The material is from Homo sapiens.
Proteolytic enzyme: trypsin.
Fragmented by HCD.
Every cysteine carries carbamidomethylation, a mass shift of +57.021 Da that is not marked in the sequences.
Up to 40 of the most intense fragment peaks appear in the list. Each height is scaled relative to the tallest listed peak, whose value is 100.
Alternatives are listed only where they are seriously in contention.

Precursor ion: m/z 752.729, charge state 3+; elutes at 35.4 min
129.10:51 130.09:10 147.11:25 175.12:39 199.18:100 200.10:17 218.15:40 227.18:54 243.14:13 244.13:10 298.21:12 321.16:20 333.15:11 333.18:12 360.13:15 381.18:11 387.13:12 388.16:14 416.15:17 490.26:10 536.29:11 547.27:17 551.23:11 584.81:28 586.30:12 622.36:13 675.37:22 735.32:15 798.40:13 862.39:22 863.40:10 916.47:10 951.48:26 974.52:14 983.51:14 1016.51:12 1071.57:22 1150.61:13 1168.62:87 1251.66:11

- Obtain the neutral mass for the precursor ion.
  With 1.00728 as the proton mass, (m/z − 1.00728) × 3 = 2255.165 Da.

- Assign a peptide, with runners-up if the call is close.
  * IIAQCLNKM[Oxidation]PPGEIKVDDAK (almost certain)

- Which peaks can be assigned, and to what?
  a2 = 199.18, y11 = 1168.62, b2 = 227.18, y1-H2O = 129.10, y2 = 218.15, y11^2+ = 584.81, y1 = 147.11, y10 = 1071.57, y6 = 675.37, AQ internal = 200.10, y5 = 547.27, AQC internal = 360.13, y9 = 974.52, CLN internal = 388.16, y11-H2O = 1150.61, NK internal = 243.14, PPGEIK internal = 622.36, b5 = 586.30, y3 = 333.18, b3 = 298.21, y10^2+ = 536.29, y12-CH4SO = 1251.66, PPGE internal = 381.18, y1-NH3 = 130.09

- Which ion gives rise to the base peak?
  mz=199.18; ion=a2; description=the first 2 residues (II), charge 1+, minus CO

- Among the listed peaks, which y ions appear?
  y1, y2, y3, y5, y6, y9, y10 and y11.